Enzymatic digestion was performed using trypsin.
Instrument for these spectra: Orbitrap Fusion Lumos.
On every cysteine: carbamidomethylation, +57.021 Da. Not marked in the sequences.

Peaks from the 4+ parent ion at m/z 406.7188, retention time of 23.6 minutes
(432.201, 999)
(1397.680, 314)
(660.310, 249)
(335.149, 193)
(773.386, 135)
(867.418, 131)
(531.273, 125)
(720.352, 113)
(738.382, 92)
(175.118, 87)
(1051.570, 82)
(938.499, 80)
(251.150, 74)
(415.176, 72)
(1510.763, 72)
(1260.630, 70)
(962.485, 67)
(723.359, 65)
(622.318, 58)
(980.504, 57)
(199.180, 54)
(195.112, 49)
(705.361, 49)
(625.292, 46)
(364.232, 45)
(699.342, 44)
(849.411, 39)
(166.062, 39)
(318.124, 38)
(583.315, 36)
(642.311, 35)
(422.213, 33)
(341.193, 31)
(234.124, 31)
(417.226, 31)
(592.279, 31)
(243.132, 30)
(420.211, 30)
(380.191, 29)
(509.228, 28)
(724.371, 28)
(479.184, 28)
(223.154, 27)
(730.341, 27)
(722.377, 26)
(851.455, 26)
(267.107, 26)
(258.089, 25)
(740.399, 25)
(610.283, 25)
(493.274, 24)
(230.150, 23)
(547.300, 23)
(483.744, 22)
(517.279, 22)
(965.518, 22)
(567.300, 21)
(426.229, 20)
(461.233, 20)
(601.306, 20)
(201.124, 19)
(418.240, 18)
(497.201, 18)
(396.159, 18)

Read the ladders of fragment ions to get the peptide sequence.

Converting the precursor at m/z 406.7188 (4+) to neutral mass gives 1622.846 Da.

Starting from water plus a proton (19.018), the y series reads from the C-terminus:
y1 175.118: +156.100 = R
y2 335.149: +160.031 = C(+57.02)
y3 432.201: +97.052 = P
y4 531.273: +99.072 = V
y5 660.310: +129.037 = E
y6 773.386: +113.076 = L/I
y ion 1260.630: +487.244 = residues left unassigned
y ion 1397.680: +137.050 = H
y ion 1510.763: +113.083 = L/I
MH+ - last y ion: 113.09 = L/I

b ladder (N-terminus first), start = proton (1.007):
b ion 364.232: +363.225 = residues left unassigned
b ion 493.274: +129.042 = E
b ion 622.318: +129.044 = E
b ion 723.359: +101.041 = T
b ion 851.455: +128.096 = K

Calculated mass 1622.845 Da; matched peptide IIHEETKIEVPCR. The mass differences alone cannot distinguish L from I.

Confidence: 99%
Annotated peaks: 432.201 = y3; 1397.680 = y11; 660.310 = y5; 335.149 = y2; 773.386 = y6; 531.273 = y4; 175.118 = y1; 251.150 = int(IH); 415.176 = y3-NH3; 1510.763 = y12; 1260.630 = y10; 723.359 = b6; 622.318 = b5; 199.180 = a2; 705.361 = b6-H2O; 364.232 = b3; 699.342 = y11 2+; 318.124 = y2-NH3; 642.311 = y5-H2O; 417.226 = b7-H2O 2+; 243.132 = int(IE); 380.191 = int(IHE); 223.154 = int(IH-CO); 851.455 = b7; 267.107 = int(HE); 258.089 = int(PC); 493.274 = b4; 230.150 = int(TK); 547.300 = b9 2+; 426.229 = b7 2+; 497.201 = int(HEET)